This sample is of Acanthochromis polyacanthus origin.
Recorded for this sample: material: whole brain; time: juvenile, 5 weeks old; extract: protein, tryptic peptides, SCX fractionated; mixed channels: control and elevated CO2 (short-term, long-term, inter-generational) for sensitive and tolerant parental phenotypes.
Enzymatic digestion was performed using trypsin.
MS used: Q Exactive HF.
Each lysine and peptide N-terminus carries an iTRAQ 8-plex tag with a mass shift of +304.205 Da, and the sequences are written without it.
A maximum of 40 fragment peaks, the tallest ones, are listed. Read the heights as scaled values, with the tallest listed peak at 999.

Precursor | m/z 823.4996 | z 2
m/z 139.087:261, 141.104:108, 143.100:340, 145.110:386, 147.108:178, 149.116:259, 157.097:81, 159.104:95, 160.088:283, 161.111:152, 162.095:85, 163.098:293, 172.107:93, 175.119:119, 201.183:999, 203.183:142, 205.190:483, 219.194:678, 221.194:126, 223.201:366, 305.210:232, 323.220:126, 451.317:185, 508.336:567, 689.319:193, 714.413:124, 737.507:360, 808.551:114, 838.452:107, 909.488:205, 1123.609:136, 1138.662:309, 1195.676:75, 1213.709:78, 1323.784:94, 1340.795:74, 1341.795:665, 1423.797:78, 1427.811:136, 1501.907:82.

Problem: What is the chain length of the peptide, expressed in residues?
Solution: Residues: 8.

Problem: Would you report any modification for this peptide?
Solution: No, none.

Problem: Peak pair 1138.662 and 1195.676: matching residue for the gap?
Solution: The step is 57.014; glycine (G) has residue mass 57.021 and matches it.

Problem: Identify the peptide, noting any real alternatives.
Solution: KASAGDGK (99%)

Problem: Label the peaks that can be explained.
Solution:
- y1 +K, 451.317
- y2 +G, 508.336
- y6, 838.452
- y7 +A, 909.488
- b1 +K, 737.507
- b2 +A, 808.551
- b6, 1138.662
- b7 +G, 1195.676
- tag ion, 305.210